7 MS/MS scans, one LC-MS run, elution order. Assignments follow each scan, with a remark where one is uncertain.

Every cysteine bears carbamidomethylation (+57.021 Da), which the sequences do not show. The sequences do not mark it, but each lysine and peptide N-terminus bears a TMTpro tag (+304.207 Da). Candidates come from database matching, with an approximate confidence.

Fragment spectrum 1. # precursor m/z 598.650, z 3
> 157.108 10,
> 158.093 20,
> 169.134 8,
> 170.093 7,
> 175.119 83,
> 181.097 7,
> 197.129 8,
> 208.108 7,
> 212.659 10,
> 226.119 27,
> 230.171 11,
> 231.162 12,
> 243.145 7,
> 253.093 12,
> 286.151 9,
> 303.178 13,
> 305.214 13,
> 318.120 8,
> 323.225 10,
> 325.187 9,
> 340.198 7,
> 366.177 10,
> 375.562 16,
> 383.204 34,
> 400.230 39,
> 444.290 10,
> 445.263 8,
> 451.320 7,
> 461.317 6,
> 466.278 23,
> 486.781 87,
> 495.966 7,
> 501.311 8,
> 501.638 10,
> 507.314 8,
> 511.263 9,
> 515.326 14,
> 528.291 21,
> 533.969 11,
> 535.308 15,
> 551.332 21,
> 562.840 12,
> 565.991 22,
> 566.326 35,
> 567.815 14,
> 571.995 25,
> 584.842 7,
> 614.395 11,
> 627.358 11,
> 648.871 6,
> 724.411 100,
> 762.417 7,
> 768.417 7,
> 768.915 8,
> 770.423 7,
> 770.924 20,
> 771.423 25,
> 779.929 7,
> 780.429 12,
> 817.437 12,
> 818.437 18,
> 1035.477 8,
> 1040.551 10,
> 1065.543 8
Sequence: RAVSGNT[Phospho]PVQPQR
P(correct): 98%
Also possible: n/a
Mods: phosphorylation on T7 | Protein: Targeting protein for Xklp2 (Tpx2, A2APB8)
Assignments:
157.108 → y1-H2O
158.093 → y1-NH3
169.134 → internal PV-CO
175.119 → y1
197.129 → internal PV
226.119 → internal QP
231.162 → b1^2
286.151 → y2-NH3
303.178 → y2
305.214 → intact tag
325.187 → internal PVQ
383.204 → y3-NH3
400.230 → y3
445.263 → b6^2
461.317 → b1
486.781 → b7-H3PO4^2
511.263 → y4-NH3
515.326 → b2-NH3
528.291 → y4
535.308 → b8-H3PO4^2
565.991 → precursor-H3PO4^3
566.326 → precursor-H3PO4^3 M+1
584.842 → b9-H3PO4^2
614.395 → b3-NH3
627.358 → y5
648.871 → b10-H3PO4^2
724.411 → y6
1065.543 → y10-H3PO4

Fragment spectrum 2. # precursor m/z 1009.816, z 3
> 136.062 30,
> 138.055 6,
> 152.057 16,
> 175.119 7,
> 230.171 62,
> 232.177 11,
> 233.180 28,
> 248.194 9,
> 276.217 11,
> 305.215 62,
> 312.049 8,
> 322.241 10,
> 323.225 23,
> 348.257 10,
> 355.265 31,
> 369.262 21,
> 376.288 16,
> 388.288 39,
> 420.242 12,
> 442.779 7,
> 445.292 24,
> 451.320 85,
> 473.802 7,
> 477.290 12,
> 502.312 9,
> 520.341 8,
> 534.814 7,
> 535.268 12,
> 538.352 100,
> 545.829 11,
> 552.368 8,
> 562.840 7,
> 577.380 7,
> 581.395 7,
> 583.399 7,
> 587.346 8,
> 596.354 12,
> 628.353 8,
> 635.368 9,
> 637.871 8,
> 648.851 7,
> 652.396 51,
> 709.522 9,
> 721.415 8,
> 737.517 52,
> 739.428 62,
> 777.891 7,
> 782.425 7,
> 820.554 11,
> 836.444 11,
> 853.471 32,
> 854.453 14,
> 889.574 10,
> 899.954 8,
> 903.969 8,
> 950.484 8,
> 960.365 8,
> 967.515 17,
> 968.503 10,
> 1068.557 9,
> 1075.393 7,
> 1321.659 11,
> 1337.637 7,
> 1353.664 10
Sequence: KM[Oxidation]S[Phospho]GGSTM[Oxidation]SSGGGNTNNSNSK
P(correct): 70%
Also possible: KM[Oxidation]SGGS[Phospho]TM[Oxidation]SSGGGNTNNSNSK (15%); KM[Oxidation]SGGST[Phospho]M[Oxidation]SSGGGNTNNSNSK (10%)
Protein: LIM domain-binding protein 1 (Ldb1, P70662)
Assignments, taking the likeliest candidate:
305.215 → intact tag
369.262 → b1^2
442.779 → b2^2
451.320 → y1
477.290 → b3-H3PO4^2
520.341 → y2-H2O
538.352 → y2
628.353 → b7-H3PO4^2
635.368 → y3-NH3
652.396 → y3
709.522 → a1
721.415 → y4-H2O
737.517 → b1
739.428 → y4
820.554 → b2-CH4SO
836.444 → y5-NH3
853.471 → y5
950.484 → y6-NH3
967.515 → y6
1068.557 → y7
1353.664 → b7

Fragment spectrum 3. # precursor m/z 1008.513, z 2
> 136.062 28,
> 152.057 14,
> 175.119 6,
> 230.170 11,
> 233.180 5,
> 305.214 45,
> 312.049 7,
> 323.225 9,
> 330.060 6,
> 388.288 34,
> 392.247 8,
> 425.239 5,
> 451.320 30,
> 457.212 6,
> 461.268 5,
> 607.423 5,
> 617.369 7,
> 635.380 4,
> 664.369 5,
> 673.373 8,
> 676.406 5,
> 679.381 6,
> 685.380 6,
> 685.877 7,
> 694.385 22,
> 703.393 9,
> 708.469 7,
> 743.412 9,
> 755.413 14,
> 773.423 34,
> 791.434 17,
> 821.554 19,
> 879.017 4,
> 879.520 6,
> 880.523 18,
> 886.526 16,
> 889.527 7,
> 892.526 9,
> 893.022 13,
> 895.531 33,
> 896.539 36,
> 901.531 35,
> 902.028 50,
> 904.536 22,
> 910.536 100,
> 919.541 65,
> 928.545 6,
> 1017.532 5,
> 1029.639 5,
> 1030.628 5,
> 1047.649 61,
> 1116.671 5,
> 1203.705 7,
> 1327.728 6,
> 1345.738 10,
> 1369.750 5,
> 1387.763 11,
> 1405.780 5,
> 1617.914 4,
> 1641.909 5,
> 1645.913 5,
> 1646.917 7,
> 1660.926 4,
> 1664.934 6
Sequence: SS[Phospho]RSS[Phospho]PELTRK
P(correct): 45%
Also possible: SSRS[Phospho]S[Phospho]PELTRK (45%)
Protein: Serine/arginine repetitive matrix protein 2 (Srrm2, Q8BTI8)
Assignments, taking the likeliest candidate:
305.214 → intact tag
392.247 → b1
451.320 → y1
461.268 → b2-H3PO4
607.423 → y2
617.369 → b3-H3PO4
708.469 → y3
821.554 → y4
1029.639 → y6-H2O
1030.628 → y6-NH3
1047.649 → y6
1116.671 → y7-H3PO4
1203.705 → y8-H3PO4

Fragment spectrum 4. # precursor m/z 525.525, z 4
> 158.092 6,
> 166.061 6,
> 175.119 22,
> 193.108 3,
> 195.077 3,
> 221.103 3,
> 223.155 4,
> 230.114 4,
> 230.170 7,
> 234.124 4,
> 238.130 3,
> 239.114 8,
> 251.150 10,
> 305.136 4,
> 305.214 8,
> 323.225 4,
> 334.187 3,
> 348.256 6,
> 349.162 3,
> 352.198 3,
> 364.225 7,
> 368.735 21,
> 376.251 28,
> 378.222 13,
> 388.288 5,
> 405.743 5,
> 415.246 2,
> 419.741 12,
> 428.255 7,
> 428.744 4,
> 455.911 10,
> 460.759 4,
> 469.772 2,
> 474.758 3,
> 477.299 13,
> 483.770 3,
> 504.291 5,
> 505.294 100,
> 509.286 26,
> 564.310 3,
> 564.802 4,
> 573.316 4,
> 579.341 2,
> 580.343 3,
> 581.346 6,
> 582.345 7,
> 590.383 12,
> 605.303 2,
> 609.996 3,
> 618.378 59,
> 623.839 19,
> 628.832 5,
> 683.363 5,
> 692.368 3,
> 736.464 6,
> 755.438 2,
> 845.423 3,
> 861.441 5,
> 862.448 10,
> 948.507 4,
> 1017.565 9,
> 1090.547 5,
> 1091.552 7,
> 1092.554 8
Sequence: AEIHTQPS[Phospho]DKER
P(correct): 98%
Also possible: n/a
Mods: phosphorylation on S8 | Protein: Uncharacterized protein (Q8BR82)
Assignments:
158.092 → y1-NH3
175.119 → y1
221.103 → internal HT-H2O
223.155 → internal IH-CO
230.114 → internal TQ
239.114 → internal HT
251.150 → internal IH
305.214 → intact tag
334.187 → internal IHT-H2O
348.256 → a1
352.198 → internal IHT
368.735 → y3^2
376.251 → b1
378.222 → b4^2
419.741 → b5-H2O^2
428.744 → b5^2
460.759 → y5-H3PO4^2
477.299 → a2
483.770 → b6-H2O^2
505.294 → b2
509.286 → y6-H3PO4^2
573.316 → y7-H3PO4^2
590.383 → a3
618.378 → b3
623.839 → y8-H3PO4^2
692.368 → y9-H3PO4^2
736.464 → y3
755.438 → b4
1017.565 → y6-H3PO4

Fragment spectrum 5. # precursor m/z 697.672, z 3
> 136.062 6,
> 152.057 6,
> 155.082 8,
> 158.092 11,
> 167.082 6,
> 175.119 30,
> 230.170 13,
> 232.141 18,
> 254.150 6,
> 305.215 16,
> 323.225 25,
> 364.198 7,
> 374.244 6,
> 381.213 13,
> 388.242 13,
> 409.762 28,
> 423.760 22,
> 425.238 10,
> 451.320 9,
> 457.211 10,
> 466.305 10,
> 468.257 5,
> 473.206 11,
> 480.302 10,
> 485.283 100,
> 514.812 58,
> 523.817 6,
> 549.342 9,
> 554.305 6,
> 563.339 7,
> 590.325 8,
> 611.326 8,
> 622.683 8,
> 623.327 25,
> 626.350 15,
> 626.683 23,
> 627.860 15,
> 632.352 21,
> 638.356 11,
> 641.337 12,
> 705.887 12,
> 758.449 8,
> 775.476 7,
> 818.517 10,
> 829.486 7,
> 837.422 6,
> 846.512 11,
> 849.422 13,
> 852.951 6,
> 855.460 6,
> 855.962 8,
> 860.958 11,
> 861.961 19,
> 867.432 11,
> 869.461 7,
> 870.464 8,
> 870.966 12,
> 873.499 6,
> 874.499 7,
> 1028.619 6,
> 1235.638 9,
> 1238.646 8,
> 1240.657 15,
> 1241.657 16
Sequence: RVTNAIS[Phospho]PESS[Phospho]PGVGR
P(correct): 95%
Also possible: n/a
Mods: phosphorylation on S7 and phosphorylation on S11 | Protein: Pericentriolar material 1 protein (Pcm1, Q9R0L6)
Assignments:
155.082 → internal PG
158.092 → y1-NH3
175.119 → y1
232.141 → y2
254.150 → internal PGV
305.215 → intact tag
388.242 → b4^2
423.760 → b5^2
468.257 → y5-NH3
480.302 → b6^2
485.283 → y5
514.812 → b7-H3PO4^2
554.305 → y6-H3PO4
563.339 → b8-H3PO4^2
627.860 → b9-H3PO4^2
641.337 → y7-H3PO4
758.449 → b4-NH3
775.476 → b4
818.517 → a5
829.486 → b5-NH3
846.512 → b5
867.432 → y9-H3PO4
1028.619 → b7-H3PO4

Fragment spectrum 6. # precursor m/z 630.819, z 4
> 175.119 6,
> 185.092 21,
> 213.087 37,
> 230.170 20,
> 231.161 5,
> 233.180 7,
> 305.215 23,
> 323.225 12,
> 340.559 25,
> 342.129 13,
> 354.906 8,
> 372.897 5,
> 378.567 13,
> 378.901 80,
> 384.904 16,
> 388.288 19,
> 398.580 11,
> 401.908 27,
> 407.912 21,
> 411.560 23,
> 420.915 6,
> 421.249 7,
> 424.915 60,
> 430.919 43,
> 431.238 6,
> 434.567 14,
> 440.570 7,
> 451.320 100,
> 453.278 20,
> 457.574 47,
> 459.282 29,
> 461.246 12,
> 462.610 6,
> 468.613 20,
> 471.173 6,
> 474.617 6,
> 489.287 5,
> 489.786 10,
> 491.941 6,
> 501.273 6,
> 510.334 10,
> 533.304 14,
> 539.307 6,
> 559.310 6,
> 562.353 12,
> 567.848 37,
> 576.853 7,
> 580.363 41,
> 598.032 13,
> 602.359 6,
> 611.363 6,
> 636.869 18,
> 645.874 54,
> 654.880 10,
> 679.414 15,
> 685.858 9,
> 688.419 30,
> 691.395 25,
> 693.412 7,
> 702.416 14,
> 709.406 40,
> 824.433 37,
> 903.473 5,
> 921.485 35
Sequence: RKGS[Phospho]DSS[Phospho]IPDEEK
P(correct): 90%
Also possible: RKGS[Phospho]DS[Phospho]SIPDEEK (5%)
Mods: phosphorylation on S4 and phosphorylation on S7 | Protein: Probable JmjC domain-containing histone demethylation protein 2C (Jmjd1c, Q69ZK6)
Assignments, taking the likeliest candidate:
231.161 → b1^2
305.215 → intact tag
342.129 → internal PDE
411.560 → b5^3
440.570 → b6^3
451.320 → y1
461.246 → y5^2
471.173 → internal PDEE
510.334 → b4-H3PO4^2
562.353 → y2-H2O
567.848 → b5-H3PO4^2
580.363 → y2
611.363 → b6-H3PO4^2
691.395 → y3-H2O
709.406 → y3
824.433 → y4
903.473 → y5-H2O
921.485 → y5

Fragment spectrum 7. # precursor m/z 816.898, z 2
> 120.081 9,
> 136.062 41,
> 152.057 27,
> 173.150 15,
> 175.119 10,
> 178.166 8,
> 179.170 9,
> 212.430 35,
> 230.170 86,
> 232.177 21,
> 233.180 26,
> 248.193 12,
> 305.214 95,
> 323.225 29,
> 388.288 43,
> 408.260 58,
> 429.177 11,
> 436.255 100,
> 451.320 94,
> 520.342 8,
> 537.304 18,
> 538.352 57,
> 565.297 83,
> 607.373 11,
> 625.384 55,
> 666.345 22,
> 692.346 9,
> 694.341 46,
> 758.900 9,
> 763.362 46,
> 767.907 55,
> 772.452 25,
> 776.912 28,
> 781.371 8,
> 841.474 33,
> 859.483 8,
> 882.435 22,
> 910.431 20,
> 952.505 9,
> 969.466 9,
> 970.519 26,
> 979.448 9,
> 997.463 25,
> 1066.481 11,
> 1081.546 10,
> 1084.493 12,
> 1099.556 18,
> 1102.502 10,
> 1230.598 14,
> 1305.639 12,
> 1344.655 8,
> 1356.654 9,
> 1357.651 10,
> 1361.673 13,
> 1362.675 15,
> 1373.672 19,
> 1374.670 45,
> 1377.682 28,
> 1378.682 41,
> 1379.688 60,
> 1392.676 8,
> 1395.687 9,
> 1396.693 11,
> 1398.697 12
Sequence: MEES[Phospho]FSSK
P(correct): 98%
Also possible: n/a
Mods: phosphorylation on S4 | Protein: Lamina-associated polypeptide 2, isoforms beta/delta/epsilon/gamma (Tmpo, Q61029)
Assignments:
120.081 → immonium F
305.214 → intact tag
408.260 → a1
436.255 → b1
451.320 → y1
520.342 → y2-H2O
537.304 → a2
538.352 → y2
565.297 → b2
607.373 → y3-H2O
625.384 → y3
666.345 → a3
694.341 → b3
763.362 → b4-H3PO4
767.907 → precursor-H3PO4^2
772.452 → y4
841.474 → y5-H3PO4
910.431 → b5-H3PO4
970.519 → y6-H3PO4
997.463 → b6-H3PO4
1084.493 → b7-H3PO4
1099.556 → y7-H3PO4

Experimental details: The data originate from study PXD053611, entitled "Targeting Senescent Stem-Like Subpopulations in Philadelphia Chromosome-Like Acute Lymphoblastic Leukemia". organism=Mus musculus. Recorded for this sample: run type: fraction series; material: leukemia cells from xenograft; health: CRLF2-rearranged Ph-like B-cell acute lymphoblastic leukemia; treatment: ruxolitinib in vivo; extract: TiO2 phosphopeptide enrichment; mixed channels: ruxolitinib 0, 3, 7, 28, 56 days in two xenograft models; fraction: 20. Protease for the digest: trypsin. Recorded with HCD fragmentation (instrument: Q Exactive HF).